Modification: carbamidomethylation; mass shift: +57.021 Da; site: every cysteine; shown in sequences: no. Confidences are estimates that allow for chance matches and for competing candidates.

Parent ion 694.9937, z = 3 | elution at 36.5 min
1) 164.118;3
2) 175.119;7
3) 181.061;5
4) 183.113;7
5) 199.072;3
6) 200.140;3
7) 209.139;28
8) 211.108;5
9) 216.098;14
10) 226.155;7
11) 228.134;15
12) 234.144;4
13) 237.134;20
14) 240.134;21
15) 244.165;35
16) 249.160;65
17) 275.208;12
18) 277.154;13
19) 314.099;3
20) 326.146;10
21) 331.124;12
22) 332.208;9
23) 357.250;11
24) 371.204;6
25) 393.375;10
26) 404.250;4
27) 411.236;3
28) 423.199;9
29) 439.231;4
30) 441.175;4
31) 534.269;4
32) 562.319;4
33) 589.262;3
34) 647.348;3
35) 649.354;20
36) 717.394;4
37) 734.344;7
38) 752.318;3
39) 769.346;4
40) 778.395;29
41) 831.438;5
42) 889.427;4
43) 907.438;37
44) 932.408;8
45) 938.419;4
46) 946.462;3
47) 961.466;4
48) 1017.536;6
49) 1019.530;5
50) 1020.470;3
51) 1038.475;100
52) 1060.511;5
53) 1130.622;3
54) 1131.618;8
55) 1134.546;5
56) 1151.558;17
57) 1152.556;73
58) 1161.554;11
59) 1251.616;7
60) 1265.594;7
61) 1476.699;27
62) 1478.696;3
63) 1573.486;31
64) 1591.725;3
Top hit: LYSQDPNNLMEESSAEKK
Confidence: 0.99
Precursor mass error: +0.8 ppm | Intensity explained: 52% | Bond coverage: 12 of 17
Fragment matches:
1038.475	y9+
249.160	a2+
907.438	y8+
778.395	y7+
1476.699	y13+
649.354	y6+
1151.558	y10+
228.134	int. NL
216.098	int. SQ
277.154	b2+
331.124	int. SQD
275.208	y2+
326.146	int. PNN
932.408	b8+
1265.594	y11+
1134.546	y10-NH3+
439.231	int. PNNL
889.427	y8-H2O+
441.175	int. DPNN
562.319	y5+
404.250	y3+
1591.725	y14+
200.140	int. NL-CO
1020.470	y9-H2O+
589.262	b5-H2O+

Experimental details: Sampled organism(s): Schistosoma mansoni. Recorded for this sample: material: esophageal fragment; time: adult, 45 days after mouse infection. Digestion: trypsin.